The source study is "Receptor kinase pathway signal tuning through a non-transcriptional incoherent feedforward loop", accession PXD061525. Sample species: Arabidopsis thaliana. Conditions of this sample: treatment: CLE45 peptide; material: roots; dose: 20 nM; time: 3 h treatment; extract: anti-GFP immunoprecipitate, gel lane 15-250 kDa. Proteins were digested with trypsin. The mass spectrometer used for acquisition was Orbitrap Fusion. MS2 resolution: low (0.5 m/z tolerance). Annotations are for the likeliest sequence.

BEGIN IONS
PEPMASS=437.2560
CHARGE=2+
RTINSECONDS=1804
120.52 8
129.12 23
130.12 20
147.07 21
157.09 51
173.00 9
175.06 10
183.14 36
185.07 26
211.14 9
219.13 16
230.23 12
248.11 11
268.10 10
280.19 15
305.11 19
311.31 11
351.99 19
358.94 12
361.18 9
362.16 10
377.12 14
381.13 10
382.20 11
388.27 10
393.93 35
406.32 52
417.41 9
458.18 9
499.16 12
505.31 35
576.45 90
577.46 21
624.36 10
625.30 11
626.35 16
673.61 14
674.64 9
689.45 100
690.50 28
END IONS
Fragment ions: 129.12 (y1-H2O); 147.07 (y1); 157.09 (a2); 185.07 (b2); 248.11 (y2); 280.19 (b3-H2O); 305.11 (y3); 393.93 (y8++); 406.32 (y4); 505.31 (y5); 576.45 (y6); 577.46 (y6 isotope); 626.35 (b7); 689.45 (y7); 690.50 (y7 isotope)
Top candidate: SPLAVTGTK (confidence 99%)
Modifications: none; Precursor error: +0.8 ppm; Share of listed intensity explained: 64%; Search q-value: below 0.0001; Neutral mass: 872.497 Da; Stretches of unproven order: none